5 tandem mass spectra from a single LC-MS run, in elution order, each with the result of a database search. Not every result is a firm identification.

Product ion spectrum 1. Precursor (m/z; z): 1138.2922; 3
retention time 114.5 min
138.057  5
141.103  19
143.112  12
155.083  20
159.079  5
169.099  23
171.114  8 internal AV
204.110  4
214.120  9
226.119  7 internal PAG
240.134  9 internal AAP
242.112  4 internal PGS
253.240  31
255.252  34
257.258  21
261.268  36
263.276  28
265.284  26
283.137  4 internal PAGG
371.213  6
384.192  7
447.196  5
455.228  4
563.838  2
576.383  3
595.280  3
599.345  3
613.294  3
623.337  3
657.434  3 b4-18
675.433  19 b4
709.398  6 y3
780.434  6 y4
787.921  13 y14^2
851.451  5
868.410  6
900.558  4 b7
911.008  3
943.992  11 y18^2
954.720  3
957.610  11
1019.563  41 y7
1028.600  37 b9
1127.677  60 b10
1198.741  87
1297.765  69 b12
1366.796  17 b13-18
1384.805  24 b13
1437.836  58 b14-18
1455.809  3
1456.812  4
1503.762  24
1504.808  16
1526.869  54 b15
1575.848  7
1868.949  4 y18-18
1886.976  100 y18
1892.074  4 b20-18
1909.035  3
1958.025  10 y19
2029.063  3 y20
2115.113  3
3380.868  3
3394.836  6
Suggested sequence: (tmtpro)-LASVPAGGAVAVSAAPGSAAPAASSAPAAAEEK(tmtpro)
Match probability: 0.90

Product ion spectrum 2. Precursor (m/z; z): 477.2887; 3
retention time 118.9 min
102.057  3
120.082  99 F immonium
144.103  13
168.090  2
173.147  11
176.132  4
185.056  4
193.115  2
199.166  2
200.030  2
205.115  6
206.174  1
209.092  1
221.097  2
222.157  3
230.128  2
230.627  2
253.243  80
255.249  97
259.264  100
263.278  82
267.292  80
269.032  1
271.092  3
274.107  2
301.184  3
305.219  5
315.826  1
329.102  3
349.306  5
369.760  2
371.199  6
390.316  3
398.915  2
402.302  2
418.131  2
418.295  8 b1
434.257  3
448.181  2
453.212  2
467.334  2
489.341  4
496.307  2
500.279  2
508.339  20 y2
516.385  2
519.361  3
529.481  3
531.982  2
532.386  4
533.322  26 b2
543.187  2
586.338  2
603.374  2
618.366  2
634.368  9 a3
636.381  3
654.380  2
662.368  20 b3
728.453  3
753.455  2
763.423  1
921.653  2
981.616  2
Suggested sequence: (tmtpro)-IDEFIGK(tmtpro)
Match probability: 0.80

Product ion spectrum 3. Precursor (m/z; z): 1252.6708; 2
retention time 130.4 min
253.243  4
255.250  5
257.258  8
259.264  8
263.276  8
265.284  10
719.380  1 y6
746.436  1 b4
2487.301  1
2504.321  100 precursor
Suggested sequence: (tmtpro)-DNVLALQLC(cam)TPANAPVGQYR
Match probability: 0.60

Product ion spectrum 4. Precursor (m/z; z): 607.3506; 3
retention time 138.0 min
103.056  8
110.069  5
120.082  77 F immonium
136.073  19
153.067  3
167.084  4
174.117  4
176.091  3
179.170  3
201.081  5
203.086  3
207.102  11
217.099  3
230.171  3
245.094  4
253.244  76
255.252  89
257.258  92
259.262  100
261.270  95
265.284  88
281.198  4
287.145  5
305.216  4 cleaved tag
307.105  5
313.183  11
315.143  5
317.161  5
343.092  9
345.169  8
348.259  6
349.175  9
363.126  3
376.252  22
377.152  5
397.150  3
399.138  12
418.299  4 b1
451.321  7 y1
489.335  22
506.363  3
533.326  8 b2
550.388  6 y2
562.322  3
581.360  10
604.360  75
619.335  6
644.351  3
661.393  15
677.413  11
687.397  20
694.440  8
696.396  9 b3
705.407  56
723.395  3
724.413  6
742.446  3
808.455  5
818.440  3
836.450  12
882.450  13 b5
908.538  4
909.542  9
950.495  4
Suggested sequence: (tmtpro)-LDYADFQIVK(tmtpro)
Match probability: 0.90

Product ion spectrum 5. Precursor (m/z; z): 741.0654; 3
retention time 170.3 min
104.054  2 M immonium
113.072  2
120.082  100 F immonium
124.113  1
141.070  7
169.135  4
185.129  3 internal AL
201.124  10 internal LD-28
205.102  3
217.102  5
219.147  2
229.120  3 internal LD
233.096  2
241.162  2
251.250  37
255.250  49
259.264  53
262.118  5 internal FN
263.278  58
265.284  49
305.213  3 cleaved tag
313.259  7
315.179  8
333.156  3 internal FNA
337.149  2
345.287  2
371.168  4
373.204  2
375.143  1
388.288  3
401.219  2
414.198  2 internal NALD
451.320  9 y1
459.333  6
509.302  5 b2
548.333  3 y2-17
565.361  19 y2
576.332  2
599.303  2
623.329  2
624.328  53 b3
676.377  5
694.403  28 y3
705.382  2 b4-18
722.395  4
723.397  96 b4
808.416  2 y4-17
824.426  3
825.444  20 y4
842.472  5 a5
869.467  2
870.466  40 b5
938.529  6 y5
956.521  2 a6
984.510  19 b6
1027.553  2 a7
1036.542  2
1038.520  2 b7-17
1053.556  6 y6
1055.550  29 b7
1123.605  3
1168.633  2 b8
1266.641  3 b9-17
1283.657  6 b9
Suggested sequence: (tmtpro)-GFDVFNALDLMENK(tmtpro)
Match probability: 0.99

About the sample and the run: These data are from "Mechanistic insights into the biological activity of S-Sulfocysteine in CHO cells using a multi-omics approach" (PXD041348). The analysed material came from Cricetulus griseus. Conditions of this sample: run type: fraction series; strain: CHO-K1 GS; material: cells; extract: tryptic peptides, high pH reversed-phase fraction; fraction: fraction 3. Digestion: trypsin. Acquisition was done on timsTOF Pro.